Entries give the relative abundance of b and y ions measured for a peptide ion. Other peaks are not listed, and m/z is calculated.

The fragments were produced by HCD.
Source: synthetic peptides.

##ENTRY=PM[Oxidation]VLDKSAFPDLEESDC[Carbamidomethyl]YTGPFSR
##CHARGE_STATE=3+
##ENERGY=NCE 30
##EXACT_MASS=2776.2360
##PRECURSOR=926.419
m/e	rel. int.	assignment
175.119	35	y(1)
245.095	63	b(2)
262.151	14	y(2)
344.164	44	b(3)
457.248	23	b(4)
503.257	12	b(9)(2+)
506.272	39	y(4)
563.294	100	y(5)
572.275	33	b(5)
609.297	49	b(11)(2+)
664.341	100	y(6)
665.839	22	b(12)(2+)
730.361	23	b(13)(2+)
794.882	24	b(14)(2+)
827.405	68	y(7)
858.439	23	b(8)
886.875	33	y(15)(2+)
987.435	64	y(8)
1005.507	52	b(9)
1102.462	37	y(9)
1103.491	18	y(19)(2+)
1189.494	85	y(10)
1318.537	62	y(11)
1447.579	45	y(12)
1772.743	18	y(15)
END

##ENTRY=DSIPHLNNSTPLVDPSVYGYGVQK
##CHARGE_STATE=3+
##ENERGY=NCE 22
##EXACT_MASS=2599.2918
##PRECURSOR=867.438
m/e	rel. int.	assignment
147.113	8	y(1)
275.171	5	y(2)
431.261	8	y(4)
540.259	9	b(10)(2+)
549.285	91	y(10)(2+)
588.786	10	b(11)(2+)
594.325	7	y(5)
606.798	16	y(11)(2+)
645.328	42	b(12)(2+)
651.346	25	y(6)
656.333	7	y(12)(2+)
663.346	5	b(6)
694.862	34	b(13)(2+)
752.376	41	b(14)(2+)
761.401	100	y(14)(2+)
800.902	8	b(15)(2+)
811.925	6	y(15)(2+)
814.409	34	y(7)
855.441	10	y(16)(2+)
893.952	10	b(17)(2+)
975.484	7	b(18)(2+)
978.464	10	b(9)
1000.510	14	y(9)
1079.512	67	b(10)
1097.563	87	y(10)
1212.589	67	y(11)
1289.648	13	b(12)
1311.658	19	y(12)
1388.717	17	b(13)
1503.744	24	b(14)
1521.795	13	y(14)
END

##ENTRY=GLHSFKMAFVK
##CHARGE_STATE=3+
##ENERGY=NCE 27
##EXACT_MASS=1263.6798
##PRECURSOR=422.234
m/e	rel. int.	assignment
147.113	52	y(1)
171.113	12	b(2)
197.128	2	y(3)(2+)
246.181	27	y(2)
298.167	12	y(5)(2+)
308.172	34	b(3)
335.687	13	b(6)(2+)
362.215	6	y(6)(2+)
393.250	26	y(3)
395.204	25	b(4)
401.207	18	b(7)(2+)
435.749	5	y(7)(2+)
436.726	11	b(8)(2+)
464.287	77	y(4)
479.265	39	y(8)(2+)
510.260	19	b(9)(2+)
542.272	16	b(5)
547.794	100	y(9)(2+)
559.794	4	b(10)(2+)
595.327	68	y(5)
604.336	3	y(10)(2+)
670.367	14	b(6)
723.422	9	y(6)
801.408	5	b(7)
870.491	7	y(7)
872.445	5	b(8)
957.523	9	y(8)
1019.513	8	b(9)
END

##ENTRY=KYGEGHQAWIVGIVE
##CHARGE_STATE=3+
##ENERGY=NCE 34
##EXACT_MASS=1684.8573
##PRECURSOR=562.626
m/e	rel. int.	assignment
148.060	100	y(1)
247.129	38	y(2)
400.688	3	b(7)(2+)
436.206	9	b(8)(2+)
529.246	49	b(9)(2+)
535.251	3	b(5)
585.788	29	b(10)(2+)
635.322	9	b(11)(2+)
663.833	45	b(12)(2+)
672.310	2	b(6)
720.375	7	b(13)(2+)
800.369	1	b(7)
871.406	5	b(8)
1057.485	4	b(9)
1170.569	3	b(10)
1326.659	3	b(12)
END

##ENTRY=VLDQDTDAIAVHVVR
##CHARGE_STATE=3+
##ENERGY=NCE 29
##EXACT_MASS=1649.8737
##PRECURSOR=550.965
m/e	rel. int.	assignment
175.119	15	y(1)
213.160	36	b(2)
255.661	9	y(4)(2+)
274.187	10	y(2)
305.195	2	y(5)(2+)
328.187	10	b(3)
340.714	11	y(6)(2+)
373.256	13	y(3)
397.256	7	y(7)(2+)
432.774	10	y(8)(2+)
490.288	5	y(9)(2+)
510.315	49	y(4)
540.812	21	y(10)(2+)
598.325	32	y(11)(2+)
609.383	30	y(5)
662.354	16	y(12)(2+)
680.420	85	y(6)
719.868	100	y(13)(2+)
776.410	28	y(14)(2+)
787.347	2	b(7)
793.504	37	y(7)
858.384	2	b(8)
864.541	28	y(8)
979.568	26	y(9)
1080.616	18	y(10)
1195.643	24	y(11)
END

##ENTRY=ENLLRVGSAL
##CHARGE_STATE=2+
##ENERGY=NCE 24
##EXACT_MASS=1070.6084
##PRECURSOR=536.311
m/e	rel. int.	assignment
132.102	80	y(1)
203.139	52	y(2)
244.093	53	b(2)
290.171	12	y(3)
347.193	19	y(4)
357.177	30	b(3)
414.769	12	y(8)(2+)
435.246	8	b(8)(2+)
446.261	30	y(5)
470.261	5	b(4)
470.764	26	b(9)(2+)
471.790	4	y(9)(2+)
602.362	96	y(6)
626.362	22	b(5)
715.446	100	y(7)
725.430	20	b(6)
782.452	12	b(7)
828.530	70	y(8)
869.484	27	b(8)
940.521	38	b(9)
942.573	5	y(9)
END

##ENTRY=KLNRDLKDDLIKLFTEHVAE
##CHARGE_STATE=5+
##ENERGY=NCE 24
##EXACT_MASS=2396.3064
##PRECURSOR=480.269
m/e	rel. int.	assignment
148.060	100	y(1)
219.098	56	y(2)
242.186	6	b(2)
328.526	5	b(8)(3+)
366.868	19	b(9)(3+)
434.772	5	b(7)(2+)
484.956	9	b(12)(3+)
590.993	8	y(15)(3+)
593.827	11	y(10)(2+)
627.357	7	b(5)
648.370	31	b(16)(3+)
662.883	12	b(11)(2+)
685.315	7	y(6)
694.057	80	b(17)(3+)
END

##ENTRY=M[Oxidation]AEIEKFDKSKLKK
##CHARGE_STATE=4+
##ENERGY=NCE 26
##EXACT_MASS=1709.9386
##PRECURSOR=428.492
m/e	rel. int.	assignment
147.113	30	y(1)
194.650	1	y(3)(2+)
219.080	14	b(2)
244.509	3	y(6)(3+)
258.697	2	y(4)(2+)
275.208	6	y(2)
302.213	15	y(5)(2+)
331.875	21	y(8)(3+)
348.122	9	b(3)
366.261	33	y(6)(2+)
374.573	23	y(9)(3+)
388.292	13	y(3)
417.587	10	y(10)(3+)
423.774	24	y(7)(2+)
433.210	2	b(7)(2+)
455.282	43	y(11)(3+)
461.206	4	b(4)
490.723	4	b(8)(2+)
497.308	73	y(8)(2+)
498.296	51	y(12)(3+)
516.387	3	y(4)
521.975	100	y(13)(3+)
561.356	22	y(9)(2+)
590.249	2	b(5)
603.419	9	y(5)
625.877	11	y(10)(2+)
682.419	15	y(11)(2+)
746.940	2	y(12)(2+)
END

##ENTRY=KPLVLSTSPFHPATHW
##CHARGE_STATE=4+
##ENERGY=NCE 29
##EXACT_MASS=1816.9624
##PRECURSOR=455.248
m/e	rel. int.	assignment
205.097	14	y(1)
226.155	6	b(2)
306.150	21	y(5)(2+)
319.715	3	b(6)(2+)
331.496	12	y(8)(3+)
339.239	19	b(3)
342.156	13	y(2)
360.507	3	y(9)(3+)
374.680	11	y(6)(2+)
438.307	100	b(4)
443.204	6	y(3)
448.214	8	y(7)(2+)
496.741	66	y(8)(2+)
514.241	8	y(4)
540.257	42	y(9)(2+)
551.392	33	b(5)
590.780	13	y(10)(2+)
611.294	44	y(5)
634.296	22	y(11)(2+)
638.424	6	b(6)
739.471	4	b(7)
748.353	11	y(6)
895.421	4	y(7)
992.474	8	y(8)
END

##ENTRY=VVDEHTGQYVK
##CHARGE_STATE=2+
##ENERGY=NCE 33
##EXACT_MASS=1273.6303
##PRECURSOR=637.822
m/e	rel. int.	assignment
147.113	79	y(1)
199.144	49	b(2)
246.181	40	y(2)
314.171	40	b(3)
409.245	26	y(3)
416.719	35	y(7)(2+)
433.704	6	b(8)(2+)
443.214	6	b(4)
481.241	10	y(8)(2+)
515.235	2	b(9)(2+)
537.303	9	y(4)
538.754	51	y(9)(2+)
580.273	26	b(5)
588.288	47	y(10)(2+)
594.325	57	y(5)
681.320	21	b(6)
695.372	96	y(6)
738.342	11	b(7)
832.431	62	y(7)
866.400	76	b(8)
961.474	24	y(8)
1029.464	48	b(9)
1076.501	100	y(9)
1128.532	9	b(10)
1175.569	10	y(10)
END